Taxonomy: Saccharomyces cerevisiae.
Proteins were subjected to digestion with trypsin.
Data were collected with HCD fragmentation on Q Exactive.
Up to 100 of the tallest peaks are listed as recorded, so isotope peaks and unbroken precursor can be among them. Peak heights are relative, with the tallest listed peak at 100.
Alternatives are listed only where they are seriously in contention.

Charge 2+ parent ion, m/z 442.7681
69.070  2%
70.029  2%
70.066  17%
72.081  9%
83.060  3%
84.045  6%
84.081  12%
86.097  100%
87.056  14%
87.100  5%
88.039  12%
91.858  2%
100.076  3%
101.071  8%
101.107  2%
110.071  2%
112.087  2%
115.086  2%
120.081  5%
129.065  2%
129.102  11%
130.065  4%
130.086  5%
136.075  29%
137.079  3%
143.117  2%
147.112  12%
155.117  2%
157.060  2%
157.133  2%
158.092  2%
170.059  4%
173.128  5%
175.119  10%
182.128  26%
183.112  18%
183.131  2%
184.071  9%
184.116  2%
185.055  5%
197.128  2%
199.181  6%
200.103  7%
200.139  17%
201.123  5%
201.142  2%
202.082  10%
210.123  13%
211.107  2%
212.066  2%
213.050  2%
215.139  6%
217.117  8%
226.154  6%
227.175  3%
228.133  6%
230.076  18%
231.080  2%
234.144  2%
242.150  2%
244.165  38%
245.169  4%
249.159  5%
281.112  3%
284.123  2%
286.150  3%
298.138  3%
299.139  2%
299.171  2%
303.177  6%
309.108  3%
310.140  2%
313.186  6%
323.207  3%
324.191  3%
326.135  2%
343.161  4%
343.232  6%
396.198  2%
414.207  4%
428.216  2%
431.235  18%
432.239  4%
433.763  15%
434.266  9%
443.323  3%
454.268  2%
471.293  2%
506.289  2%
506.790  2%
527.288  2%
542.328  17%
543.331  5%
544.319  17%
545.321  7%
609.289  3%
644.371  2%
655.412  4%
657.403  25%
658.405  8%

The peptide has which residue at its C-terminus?
It is arginine (R).

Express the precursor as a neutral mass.
(m/z − 1.00728) × 2 = 883.522 Da.

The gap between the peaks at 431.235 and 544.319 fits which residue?
Subtraction gives 113.084, which matches the residue mass of leucine or isoleucine (L/I) (113.084).

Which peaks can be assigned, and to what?
72.081 is imm(V), 84.045 is imm(Q-NH3), 86.097 is imm(L/I), 87.100 is imm(L/I) isotope, 101.071 is a1, 112.087 is imm(R-NH3), 158.092 is y1-NH3, 175.119 is y1, 200.139 is a2, 201.142 is a2 isotope, 210.123 is b2-H2O, 211.107 is b2-NH3, 228.133 is b2, 286.150 is y2-NH3, 303.177 is y2, 323.207 is b3-H2O, 324.191 is b3-NH3, 414.207 is y3-NH3, 431.235 is y3, 432.239 is y3 isotope, 433.763 is p-H2O^2+, 434.266 is p-H2O^2+ isotope, 527.288 is y4-NH3, 544.319 is y4, 545.321 is y4 isotope, 657.403 is y5, 658.405 is y5 isotope

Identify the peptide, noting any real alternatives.
QVLLQQR, confident

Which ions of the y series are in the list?
y1, y2, y3, y4 and y5.

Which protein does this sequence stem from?
Translation machinery-associated protein 16 (TMA16, Q08687), residues 116 to 122.